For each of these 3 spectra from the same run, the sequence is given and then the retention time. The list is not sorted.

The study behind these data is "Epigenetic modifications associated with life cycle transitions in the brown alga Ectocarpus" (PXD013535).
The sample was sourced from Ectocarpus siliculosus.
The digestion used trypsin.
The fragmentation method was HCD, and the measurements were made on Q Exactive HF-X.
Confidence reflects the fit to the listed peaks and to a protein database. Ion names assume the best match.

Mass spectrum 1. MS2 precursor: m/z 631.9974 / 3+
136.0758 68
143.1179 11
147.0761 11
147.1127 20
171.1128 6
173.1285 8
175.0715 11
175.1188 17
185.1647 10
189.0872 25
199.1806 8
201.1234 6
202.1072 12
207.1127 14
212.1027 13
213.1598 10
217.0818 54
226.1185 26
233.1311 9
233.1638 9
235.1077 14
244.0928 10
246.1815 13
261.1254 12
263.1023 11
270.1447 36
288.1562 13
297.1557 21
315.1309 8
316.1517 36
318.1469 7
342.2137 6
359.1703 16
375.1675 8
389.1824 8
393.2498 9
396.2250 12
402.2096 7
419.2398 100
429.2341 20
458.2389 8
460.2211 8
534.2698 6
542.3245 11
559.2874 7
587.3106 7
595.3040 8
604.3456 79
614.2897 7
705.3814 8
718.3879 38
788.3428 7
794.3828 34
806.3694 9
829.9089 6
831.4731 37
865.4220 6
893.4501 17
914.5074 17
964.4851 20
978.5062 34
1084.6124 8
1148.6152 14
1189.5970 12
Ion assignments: 175.1188 y1+, 419.2398 y3+, 534.2698 y4+, 794.3828 y6+, 893.4501 y7+, 964.4851 y8+, 1189.5970 y10+, 595.3040 y10++, 217.0818 b2+, 316.1517 b3+, 429.2341 b4+, 705.3814 b6+, 402.2096 y3-NH3+, 614.2897 y5-NH3+, 389.1824 y6-NH3++, 189.0872 a2+, 288.1562 a3+, 143.1179 int AV-CO, 171.1128 int AV, 185.1647 int VI-CO, 213.1598 int VI, 226.1185 int PQ, 261.1254 int YP, 297.1557 int PQA, 396.2250 int PQAV, 460.2211 int YPQA, 559.2874 int PQAVY, 136.0758 imm. Y
First choice: SEVIIYPQAVYPDPFR - 99%
Elution time: 84.8 minutes

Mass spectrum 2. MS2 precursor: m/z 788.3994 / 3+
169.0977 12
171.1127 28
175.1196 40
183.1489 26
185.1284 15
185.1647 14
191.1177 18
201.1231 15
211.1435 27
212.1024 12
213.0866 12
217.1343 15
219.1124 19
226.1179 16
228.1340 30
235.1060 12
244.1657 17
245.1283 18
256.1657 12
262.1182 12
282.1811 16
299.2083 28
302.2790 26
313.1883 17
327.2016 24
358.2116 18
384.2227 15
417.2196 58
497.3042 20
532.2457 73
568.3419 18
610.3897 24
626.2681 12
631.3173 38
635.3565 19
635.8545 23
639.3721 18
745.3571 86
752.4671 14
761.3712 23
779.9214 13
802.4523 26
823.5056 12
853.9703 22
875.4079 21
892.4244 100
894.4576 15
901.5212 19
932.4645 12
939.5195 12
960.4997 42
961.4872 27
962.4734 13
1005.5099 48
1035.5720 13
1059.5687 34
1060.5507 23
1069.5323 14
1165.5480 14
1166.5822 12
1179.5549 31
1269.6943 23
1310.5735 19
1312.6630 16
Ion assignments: 175.1196 y1+, 417.2196 y4+, 532.2457 y5+, 631.3173 y6+, 745.3571 y7+, 892.4244 y8+, 1005.5099 y9+, 1179.5549 y10+, 171.1127 b2+, 228.1340 b3+, 327.2016 b4+, 497.3042 b6+, 610.3897 b7+, 752.4671 b9+, 823.5056 b10+, 1035.5720 b12-H2O+, 299.2083 a4+, 185.1284 int AI, 256.1657 int GVV, 262.1182 int FN, 313.1883 int GGVV
First choice: LGGVVAIAAATEMC[+71.0371]LFNVDGGQR - 90%
Elution time: 99.2 minutes

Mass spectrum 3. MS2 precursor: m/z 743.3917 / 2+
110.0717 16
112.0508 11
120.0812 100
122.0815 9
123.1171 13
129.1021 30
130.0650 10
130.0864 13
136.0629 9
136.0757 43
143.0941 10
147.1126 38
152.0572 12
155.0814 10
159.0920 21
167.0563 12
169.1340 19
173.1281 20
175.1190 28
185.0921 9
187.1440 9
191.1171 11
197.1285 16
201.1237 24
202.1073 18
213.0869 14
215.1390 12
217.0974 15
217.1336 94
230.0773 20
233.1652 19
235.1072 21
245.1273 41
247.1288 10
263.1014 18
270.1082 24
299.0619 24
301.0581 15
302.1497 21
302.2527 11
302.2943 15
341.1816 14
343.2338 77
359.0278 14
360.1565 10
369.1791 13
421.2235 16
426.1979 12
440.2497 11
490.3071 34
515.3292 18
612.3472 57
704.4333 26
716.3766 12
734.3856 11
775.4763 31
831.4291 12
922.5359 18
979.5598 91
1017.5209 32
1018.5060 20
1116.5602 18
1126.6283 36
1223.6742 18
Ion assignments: 147.1126 y1+, 343.2338 y3+, 490.3071 y4+, 704.4333 y6+, 775.4763 y7+, 922.5359 y8+, 979.5598 y9+, 1126.6283 y10+, 1223.6742 y11+, 612.3472 y11++, 263.1014 b2+, 360.1565 b3+, 129.1021 y1-H2O+, 130.0864 y1-NH3+, 235.1072 a2+, 734.3856 precursor-H2O++, 169.1340 int PV-CO, 185.0921 int DP-CO, 187.1440 int TI-CO, 197.1285 int PV, 213.0869 int DP, 215.1390 int TI, 217.1336 int PF-CO, 245.1273 int PF, 302.1497 int PFG, 120.0812 imm. F
First choice: FDPFGFATIFPVK - 99%
Elution time: 102.8 minutes